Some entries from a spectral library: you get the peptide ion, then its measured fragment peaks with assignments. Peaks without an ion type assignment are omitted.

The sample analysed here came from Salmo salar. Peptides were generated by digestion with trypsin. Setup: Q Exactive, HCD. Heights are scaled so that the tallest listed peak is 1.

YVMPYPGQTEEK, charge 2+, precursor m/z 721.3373
104.053 : 0.15 (Imm-M) / 129.102 : 0.02 (y1-18) / 136.075 : 0.53 (Imm-Y) / 147.113 : 0.02 (y1) / 201.105 : 0.04 (int(MP-28)) /
229.101 : 0.03 (int(MP)) / 233.128 : 0.33 (int(PY-28)) / 235.144 : 1.00 (a2) / 258.144 : 0.04 (y2-18) / 261.123 : 0.14 (int(PY)) /
263.139 : 0.88 (b2) / 276.155 : 0.03 (y2) / 283.139 : 0.07 (int(PGQ)) / 384.190 : 0.02 (int(PGQT)) / 392.163 : 0.14 (int(MPY)) /
394.692 : 0.11 (y7(2+)) / 476.224 : 0.05 (y8(2+)) / 506.246 : 0.04 (y4) / 513.226 : 0.04 (int(PGQTE)) / 524.752 : 0.11 (y9(2+)) /
581.758 : 0.02 (y10-17(2+)) / 590.271 : 0.06 (y10(2+)) / 642.272 : 0.04 (int(PGQTEE)) / 691.325 : 0.06 (y6) / 788.377 : 0.73 (y7) /
951.433 : 0.06 (y8) / 1048.492 : 0.33 (y9)
Estimated confidence: 99%